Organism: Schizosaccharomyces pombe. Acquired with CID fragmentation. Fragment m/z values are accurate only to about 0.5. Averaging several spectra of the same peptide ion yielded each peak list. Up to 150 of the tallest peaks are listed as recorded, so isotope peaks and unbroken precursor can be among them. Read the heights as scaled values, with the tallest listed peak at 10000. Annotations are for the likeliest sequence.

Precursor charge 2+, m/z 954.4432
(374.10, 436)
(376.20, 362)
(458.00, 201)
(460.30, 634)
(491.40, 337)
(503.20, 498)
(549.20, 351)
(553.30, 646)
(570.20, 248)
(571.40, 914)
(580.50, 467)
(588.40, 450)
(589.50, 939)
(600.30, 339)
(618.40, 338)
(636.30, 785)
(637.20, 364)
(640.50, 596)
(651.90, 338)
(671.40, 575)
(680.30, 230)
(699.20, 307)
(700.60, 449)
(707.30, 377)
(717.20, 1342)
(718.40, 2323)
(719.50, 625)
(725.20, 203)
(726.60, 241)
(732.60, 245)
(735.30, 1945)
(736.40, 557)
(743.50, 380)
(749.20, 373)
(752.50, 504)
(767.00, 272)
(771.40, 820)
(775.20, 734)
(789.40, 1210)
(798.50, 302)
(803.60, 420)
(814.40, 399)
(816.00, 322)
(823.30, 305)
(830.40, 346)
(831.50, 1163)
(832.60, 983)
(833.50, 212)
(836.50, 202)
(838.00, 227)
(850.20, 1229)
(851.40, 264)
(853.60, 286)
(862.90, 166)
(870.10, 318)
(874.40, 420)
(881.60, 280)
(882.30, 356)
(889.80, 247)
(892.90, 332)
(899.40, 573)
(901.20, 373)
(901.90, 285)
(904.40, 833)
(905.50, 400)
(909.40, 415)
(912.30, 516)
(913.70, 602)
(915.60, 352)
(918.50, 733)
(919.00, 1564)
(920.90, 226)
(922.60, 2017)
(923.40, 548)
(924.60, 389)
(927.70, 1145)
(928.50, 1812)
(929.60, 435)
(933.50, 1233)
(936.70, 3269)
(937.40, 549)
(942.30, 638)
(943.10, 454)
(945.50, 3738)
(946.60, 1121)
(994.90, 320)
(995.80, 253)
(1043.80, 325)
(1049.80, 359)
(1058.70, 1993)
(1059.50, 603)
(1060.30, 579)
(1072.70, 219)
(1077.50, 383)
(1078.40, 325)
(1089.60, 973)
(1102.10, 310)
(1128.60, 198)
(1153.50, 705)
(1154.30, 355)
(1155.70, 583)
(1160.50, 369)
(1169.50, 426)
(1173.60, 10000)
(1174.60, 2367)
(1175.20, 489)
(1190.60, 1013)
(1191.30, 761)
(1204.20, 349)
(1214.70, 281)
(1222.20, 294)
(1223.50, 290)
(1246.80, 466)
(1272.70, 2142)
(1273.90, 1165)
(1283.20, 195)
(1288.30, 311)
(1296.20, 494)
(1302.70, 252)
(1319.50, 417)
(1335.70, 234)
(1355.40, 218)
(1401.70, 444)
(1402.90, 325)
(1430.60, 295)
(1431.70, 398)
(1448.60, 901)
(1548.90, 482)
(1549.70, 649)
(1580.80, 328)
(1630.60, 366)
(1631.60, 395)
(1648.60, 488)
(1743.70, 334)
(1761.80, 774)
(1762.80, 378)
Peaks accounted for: 460.30 y4, 589.50 y5, 718.40 y6, 831.50 y7, 1058.70 y9, 1173.60 y10, 1272.70 y11, 1401.70 y12, 735.30 b6, 850.20 b7, 1077.50 b9, 1190.60 b10, 1319.50 b11, 1448.60 b12, 1549.70 b13, 1761.80 b15, 571.40 y5-H2O, 928.50 y8-NH3, 1155.70 y10-H2O, 717.20 b6-H2O, 1430.60 b12-H2O, 1630.60 b14-H2O, 1743.70 b15-H2O, 707.30 a6, 719.50 y6 isotope, 736.40 b6 isotope, 929.60 y8-NH3 isotope, 1078.40 b9 isotope, 1174.60 y10 isotope, 1762.80 b15 isotope
Peptide candidates:
- DEDM(ox)EVDLNIEETVLK | 0.99
Mods: oxidation on M4
Chemical formula: C79H130N18O34S
Matched intensity: 40%
Bonds covered: 10 of 15
Order not fixed by the main ion series: D1-M4, L8-N9, V14-L15